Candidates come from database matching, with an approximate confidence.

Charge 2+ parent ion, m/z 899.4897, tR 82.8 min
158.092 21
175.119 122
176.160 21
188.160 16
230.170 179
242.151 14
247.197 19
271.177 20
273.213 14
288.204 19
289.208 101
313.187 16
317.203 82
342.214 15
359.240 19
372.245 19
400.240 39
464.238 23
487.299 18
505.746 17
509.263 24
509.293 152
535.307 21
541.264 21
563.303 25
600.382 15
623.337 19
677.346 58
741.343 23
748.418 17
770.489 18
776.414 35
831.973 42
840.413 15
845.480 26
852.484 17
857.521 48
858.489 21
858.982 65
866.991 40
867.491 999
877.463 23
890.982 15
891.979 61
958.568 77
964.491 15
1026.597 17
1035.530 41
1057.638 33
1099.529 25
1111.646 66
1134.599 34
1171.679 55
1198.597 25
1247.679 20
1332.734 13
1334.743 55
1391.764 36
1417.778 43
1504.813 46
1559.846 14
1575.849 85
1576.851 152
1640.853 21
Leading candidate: (+229.16)-SM(+15.99)YNVTSAVIQALR
Conf.: confident, 99%
Elemental formula: C75[13C]4H133N20[15N]O24S
Theoretical neutral mass: 1796.9658 Da
Precursor error: -0.5 ppm
Share of listed intensity explained: 69%
Bonds covered: 13 of 13
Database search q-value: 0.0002
Neutral mass: 1796.965 Da
Peak annotations: 175.119 = y1, 288.204 = y2, 359.240 = y3, 487.299 = y4, 600.382 = y5, 770.489 = y7, 857.521 = y8, 958.568 = y9, 1057.638 = y10, 1171.679 = y11, 1334.743 = y12, 317.203 = b1, 464.238 = b2, 741.343 = b4, 840.413 = b5, 1099.529 = b8, 1198.597 = b9, 158.092 = y1-NH3, 271.177 = y2-NH3, 342.214 = y3-NH3, 1417.778 = y13-CH4SO, 400.240 = b2-CH4SO, 563.303 = b3-CH4SO, 677.346 = b4-CH4SO, 776.414 = b5-CH4SO, 877.463 = b6-CH4SO, 964.491 = b7-CH4SO, 1035.530 = b8-CH4SO, 1134.599 = b9-CH4SO, 1247.679 = b10-CH4SO, 1559.846 = b13-CH4SO, 289.208 = a1, 867.491 = p-CH4SO^2, 890.982 = p-NH3^2, 313.187 = IQA internal, 230.170 = whole tag

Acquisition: The material is from Synechococcus elongatus PCC 7942 = FACHB-805. Conditions of this sample: strain: PCC 7942; time: dusk; extract: insoluble pellet fraction. Digestion enzyme: trypsin. Instrument: Orbitrap Fusion Lumos, HCD.